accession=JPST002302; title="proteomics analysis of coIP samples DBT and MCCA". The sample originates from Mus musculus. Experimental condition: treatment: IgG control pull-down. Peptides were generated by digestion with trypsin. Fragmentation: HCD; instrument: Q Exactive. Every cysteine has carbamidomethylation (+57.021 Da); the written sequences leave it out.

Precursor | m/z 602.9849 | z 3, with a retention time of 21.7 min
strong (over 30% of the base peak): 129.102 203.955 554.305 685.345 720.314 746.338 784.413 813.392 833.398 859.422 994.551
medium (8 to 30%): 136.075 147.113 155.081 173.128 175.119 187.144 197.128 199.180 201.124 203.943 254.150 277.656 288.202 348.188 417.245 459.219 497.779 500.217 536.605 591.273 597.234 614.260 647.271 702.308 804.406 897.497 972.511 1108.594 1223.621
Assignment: KAPGVMDNPLVMHQ[+0.9840]LR
Chance of being right: 99%
Error: +2.7 ppm; Explained intensity: 54%; Bond coverage: 11 of 15; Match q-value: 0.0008; Source protein: Myosin-6 (Myh6, Q02566); Location: 681-696; Measured neutral mass: 1805.933 Da
Identified fragments: y6 at 784.413, y5 at 685.345, y8 at 994.551, b8 at 813.392, y4 at 554.305, internal PG at 155.081, internal PGVMDN at 614.260, y1 at 175.119, y2 at 288.202, internal PGVMD at 500.217, internal PGV at 254.150, y8++ at 497.779, y9 at 1108.594, y10 at 1223.621, y14++ at 804.406, y7 at 897.497, y3 at 417.245, y4++ at 277.656, y14+++ at 536.605